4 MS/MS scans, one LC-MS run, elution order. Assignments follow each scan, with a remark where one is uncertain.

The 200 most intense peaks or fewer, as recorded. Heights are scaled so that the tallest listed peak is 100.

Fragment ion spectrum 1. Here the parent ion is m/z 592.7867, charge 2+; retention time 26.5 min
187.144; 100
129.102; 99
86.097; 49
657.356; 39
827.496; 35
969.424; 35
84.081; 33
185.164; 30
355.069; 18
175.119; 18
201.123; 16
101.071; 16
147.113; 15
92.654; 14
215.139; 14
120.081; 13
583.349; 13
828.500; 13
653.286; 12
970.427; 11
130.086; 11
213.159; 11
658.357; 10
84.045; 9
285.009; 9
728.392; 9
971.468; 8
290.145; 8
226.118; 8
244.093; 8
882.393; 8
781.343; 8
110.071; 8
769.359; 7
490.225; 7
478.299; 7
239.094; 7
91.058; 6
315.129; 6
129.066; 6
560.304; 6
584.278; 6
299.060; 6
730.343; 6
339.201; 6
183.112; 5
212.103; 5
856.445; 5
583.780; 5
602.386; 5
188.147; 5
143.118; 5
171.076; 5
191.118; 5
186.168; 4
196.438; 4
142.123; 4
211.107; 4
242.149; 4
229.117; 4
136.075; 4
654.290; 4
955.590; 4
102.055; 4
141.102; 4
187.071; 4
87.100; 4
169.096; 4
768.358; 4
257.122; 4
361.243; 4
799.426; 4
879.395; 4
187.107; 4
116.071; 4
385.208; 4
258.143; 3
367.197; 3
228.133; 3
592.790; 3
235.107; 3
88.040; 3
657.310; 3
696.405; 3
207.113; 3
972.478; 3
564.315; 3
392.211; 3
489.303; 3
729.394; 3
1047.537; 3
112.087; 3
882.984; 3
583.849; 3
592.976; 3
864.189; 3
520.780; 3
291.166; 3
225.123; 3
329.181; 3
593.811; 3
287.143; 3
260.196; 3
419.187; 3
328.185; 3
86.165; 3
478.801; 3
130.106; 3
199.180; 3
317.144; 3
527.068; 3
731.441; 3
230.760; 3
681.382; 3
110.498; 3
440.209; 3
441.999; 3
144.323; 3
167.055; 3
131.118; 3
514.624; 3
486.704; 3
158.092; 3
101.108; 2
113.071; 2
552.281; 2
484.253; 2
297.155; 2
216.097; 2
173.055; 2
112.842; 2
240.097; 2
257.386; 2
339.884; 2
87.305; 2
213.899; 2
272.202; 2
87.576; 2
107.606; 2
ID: TISTQYAEDR at M+1 [99%]
Assigned peaks: 84.045 immonium E-H2O | 86.097 immonium L/I | 87.100 immonium L/I 13C | 88.040 immonium D | 101.071 immonium Q | 102.055 immonium E | 112.087 immonium R-NH3 | 136.075 immonium Y | 158.092 y(1)-NH3 | 175.119 y(1) | 187.144 a(2) | 188.147 a(2) 13C | 215.139 b(2) | 290.145 y(2) | 317.144 internal STQ | 385.208 b(4)-H2O | 419.187 y(3) | 490.225 y(4) | 653.286 y(5) | 654.290 y(5) 13C | 781.343 y(6) | 882.393 y(7) | 969.424 y(8) | 970.427 y(8) 13C

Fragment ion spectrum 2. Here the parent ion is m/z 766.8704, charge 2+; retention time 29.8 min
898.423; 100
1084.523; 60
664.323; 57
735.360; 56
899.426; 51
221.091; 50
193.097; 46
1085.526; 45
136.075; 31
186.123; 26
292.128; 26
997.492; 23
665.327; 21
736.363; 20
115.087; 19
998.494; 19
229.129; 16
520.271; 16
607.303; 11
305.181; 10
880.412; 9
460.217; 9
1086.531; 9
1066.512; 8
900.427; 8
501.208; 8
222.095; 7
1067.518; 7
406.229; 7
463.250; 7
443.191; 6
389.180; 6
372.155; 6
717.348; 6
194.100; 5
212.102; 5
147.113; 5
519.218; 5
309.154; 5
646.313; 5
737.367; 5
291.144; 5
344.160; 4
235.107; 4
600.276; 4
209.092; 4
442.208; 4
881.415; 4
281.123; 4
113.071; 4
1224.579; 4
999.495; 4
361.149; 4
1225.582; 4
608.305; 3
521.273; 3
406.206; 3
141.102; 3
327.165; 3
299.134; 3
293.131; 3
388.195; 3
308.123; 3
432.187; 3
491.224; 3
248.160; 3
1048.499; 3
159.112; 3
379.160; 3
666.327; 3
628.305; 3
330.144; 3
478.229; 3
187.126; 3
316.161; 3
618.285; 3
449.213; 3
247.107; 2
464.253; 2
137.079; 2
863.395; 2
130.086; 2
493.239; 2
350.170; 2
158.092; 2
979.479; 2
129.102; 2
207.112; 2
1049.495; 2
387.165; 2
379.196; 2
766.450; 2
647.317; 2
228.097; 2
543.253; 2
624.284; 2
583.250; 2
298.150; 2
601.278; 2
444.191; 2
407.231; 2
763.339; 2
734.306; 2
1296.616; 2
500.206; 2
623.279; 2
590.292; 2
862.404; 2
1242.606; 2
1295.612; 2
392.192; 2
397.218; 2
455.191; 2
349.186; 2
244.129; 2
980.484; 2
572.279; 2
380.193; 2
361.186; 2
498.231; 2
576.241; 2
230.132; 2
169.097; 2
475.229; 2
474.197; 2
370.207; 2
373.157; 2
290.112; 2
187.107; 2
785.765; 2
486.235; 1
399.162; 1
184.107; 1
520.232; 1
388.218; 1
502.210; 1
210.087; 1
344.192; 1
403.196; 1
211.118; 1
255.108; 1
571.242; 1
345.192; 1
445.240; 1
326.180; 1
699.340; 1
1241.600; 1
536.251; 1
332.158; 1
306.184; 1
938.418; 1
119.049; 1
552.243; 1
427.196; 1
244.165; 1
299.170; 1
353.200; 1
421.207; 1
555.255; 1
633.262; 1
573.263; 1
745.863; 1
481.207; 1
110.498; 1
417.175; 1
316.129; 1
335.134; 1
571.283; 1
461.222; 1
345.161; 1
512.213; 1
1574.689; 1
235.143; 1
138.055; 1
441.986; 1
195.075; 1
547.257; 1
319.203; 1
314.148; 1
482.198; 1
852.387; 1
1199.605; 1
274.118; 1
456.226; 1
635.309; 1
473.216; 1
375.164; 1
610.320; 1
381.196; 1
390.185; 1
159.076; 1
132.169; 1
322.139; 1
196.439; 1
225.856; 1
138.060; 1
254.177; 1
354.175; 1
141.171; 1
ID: GYAR(cit)SVYAGSGGTGTK [90%]
Assigned peaks: 129.102 y(1)-H2O | 130.086 y(1)-NH3 | 136.075 immonium Y | 137.079 immonium Y 13C | 147.113 y(1) | 159.076 internal GT | 159.112 internal SV-CO | 169.097 internal SV-H2O | 187.107 internal SV | 193.097 a(2) | 194.100 a(2) 13C | 207.112 internal YA-CO | 221.091 b(2) | 222.095 b(2) 13C | 229.129 internal AR(cit) | 230.132 internal AR(cit) 13C | 235.107 internal YA | 248.160 y(2) | 274.118 b(3)-H2O | 292.128 b(3) | 293.131 b(3) 13C | 298.150 internal AR(cit)S-H2O | 305.181 y(3) | 306.184 y(3) 13C | 316.161 internal AR(cit)S | 326.180 internal R(cit)SV-H2O | 332.158 internal SVY-H2O | 344.192 internal R(cit)SV | 350.170 internal SVY | 379.160 internal YAGS | 388.218 y(4)-H2O | 392.192 internal YAR(cit) | 406.229 y(4) | 407.231 y(4) 13C | 421.207 internal SVYA | 432.187 b(4)-NH3 | 445.240 y(5)-H2O | 449.213 b(4) | 463.250 y(5) | 464.253 y(5) 13C | 498.231 b(10)-H2O 2+ | 519.218 b(5)-NH3 | 520.271 y(6) | 521.273 y(6) 13C | 555.255 b(12)-H2O 2+ | 607.303 y(7) | 608.305 y(7) 13C | 618.285 b(6)-NH3 | 635.309 b(6) | 646.313 y(8)-H2O | 647.317 y(8)-H2O 13C | 664.323 y(8) | 665.327 y(8) 13C | 666.327 y(8) 13C2 | 717.348 y(9)-H2O | 735.360 y(9) | 736.363 y(9) 13C | 737.367 y(9) 13C2 | 852.387 b(8)-NH3 | 880.412 y(10)-H2O | 881.415 y(10)-H2O 13C | 898.423 y(10) | 899.426 y(10) 13C | 900.427 y(10) 13C2 | 979.479 y(11)-H2O | 980.484 y(11)-H2O 13C | 997.492 y(11) | 998.494 y(11) 13C | 999.495 y(11) 13C2 | 1066.512 y(12)-H2O | 1067.518 y(12)-H2O 13C | 1084.523 y(12) | 1085.526 y(12) 13C | 1086.531 y(12) 13C2 | 1224.579 y(13)-NH3 | 1225.582 y(13)-NH3 13C | 1241.600 y(13) | 1242.606 y(13) 13C | 1295.612 y(14)-NH3 | 1296.616 y(14)-NH3 13C

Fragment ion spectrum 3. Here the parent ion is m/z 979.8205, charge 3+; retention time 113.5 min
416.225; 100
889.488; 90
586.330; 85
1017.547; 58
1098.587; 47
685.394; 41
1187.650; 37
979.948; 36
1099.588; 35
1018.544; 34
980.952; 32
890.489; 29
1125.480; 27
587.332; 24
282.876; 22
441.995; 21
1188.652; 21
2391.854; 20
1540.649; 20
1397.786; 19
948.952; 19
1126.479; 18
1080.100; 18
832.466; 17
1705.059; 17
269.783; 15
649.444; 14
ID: GSSGESGPPGPSGAP(ox)GTSGPLGLQGFVGLP(ox)GAR [35%]
Assigned peaks: 416.225 y(4) | 586.330 y(6) | 587.332 y(6) 13C | 685.394 y(7) | 832.466 y(8) | 889.488 y(9) | 890.489 y(9) 13C | 1017.547 y(10) | 1018.544 y(10) 13C | 1125.480 b(14) | 1126.479 b(14) 13C | 1187.650 y(12) | 1188.652 y(12) 13C | 1397.786 y(14) | 1540.649 b(19)

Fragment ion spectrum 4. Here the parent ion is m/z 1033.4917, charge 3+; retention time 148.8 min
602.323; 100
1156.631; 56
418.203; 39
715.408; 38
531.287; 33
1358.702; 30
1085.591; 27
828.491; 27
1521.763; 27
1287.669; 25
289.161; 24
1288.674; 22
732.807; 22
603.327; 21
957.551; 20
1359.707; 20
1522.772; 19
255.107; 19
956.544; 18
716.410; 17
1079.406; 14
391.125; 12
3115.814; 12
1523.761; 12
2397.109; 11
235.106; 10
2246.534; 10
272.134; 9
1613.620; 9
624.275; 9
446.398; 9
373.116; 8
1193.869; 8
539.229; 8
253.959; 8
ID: MSTSKPNMSDLGQSLYAMAEQLIALENR [90%]
Assigned peaks: 235.106 internal YA | 272.134 y(2)-NH3 | 289.161 y(2) | 418.203 y(3) | 531.287 y(4) | 602.323 y(5) | 603.327 y(5) 13C | 715.408 y(6) | 716.410 y(6) 13C | 828.491 y(7) | 956.544 y(8) | 957.551 y(8) 13C | 1085.591 y(9) | 1156.631 y(10) | 1287.669 y(11) | 1288.674 y(11) 13C | 1358.702 y(12) | 1359.707 y(12) 13C | 1521.763 y(13) | 1522.772 y(13) 13C

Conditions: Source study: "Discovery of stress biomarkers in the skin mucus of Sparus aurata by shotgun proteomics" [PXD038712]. Organism(s): Sparus aurata. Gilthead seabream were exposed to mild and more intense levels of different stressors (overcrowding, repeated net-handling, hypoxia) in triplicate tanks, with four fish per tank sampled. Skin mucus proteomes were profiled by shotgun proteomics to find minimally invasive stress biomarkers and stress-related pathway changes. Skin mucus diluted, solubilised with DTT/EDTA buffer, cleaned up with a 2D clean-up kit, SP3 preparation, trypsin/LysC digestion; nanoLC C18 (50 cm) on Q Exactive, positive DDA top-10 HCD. Proteolytic enzyme: trypsin. Spectra were acquired on Q Exactive.